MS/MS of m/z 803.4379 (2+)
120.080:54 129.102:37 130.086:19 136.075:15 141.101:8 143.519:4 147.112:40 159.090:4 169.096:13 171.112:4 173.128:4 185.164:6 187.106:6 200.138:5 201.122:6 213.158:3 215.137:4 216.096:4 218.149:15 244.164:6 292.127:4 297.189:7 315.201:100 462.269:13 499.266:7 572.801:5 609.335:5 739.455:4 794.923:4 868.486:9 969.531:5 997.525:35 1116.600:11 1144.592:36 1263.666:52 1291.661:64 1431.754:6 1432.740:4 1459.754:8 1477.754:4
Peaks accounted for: 147.112 [y1], 218.149 [y2], 315.201 [y3], 462.269 [y4], 609.335 [y5], 213.158 [b2], 868.486 [b7], 997.525 [b8], 499.266 [b8^2], 1144.592 [b9], 572.801 [b9^2], 1291.661 [b10], 1459.754 [b12], 129.102 [y1-18], 130.086 [y1-17], 200.138 [y2-18], 201.122 [y2-17], 297.189 [y3-18], 185.164 [a2], 969.531 [a8], 1116.600 [a9], 1263.666 [a10], 1431.754 [a12], 794.923 [precursor-17^2], 141.101 [int(PA-28)], 169.096 [int(PA)], 120.080 [Imm-F]
First choice: VLREIQEEFFPAK - 99%
Chemical formula: C75H116N18O21 | Precursor mass error: +3.1 ppm | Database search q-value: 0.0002 | Observed mass: 1604.861 Da | Residues whose order the peaks leave open: V1-L2, R3-E7

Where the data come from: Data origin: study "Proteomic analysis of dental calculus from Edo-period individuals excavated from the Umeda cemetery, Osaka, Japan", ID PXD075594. Conditions of this sample: organism: Homo sapiens; material: dental calculus (archaeological). The protease used was trypsin. Fragmentation by HCD; spectra measured on Q Exactive Plus.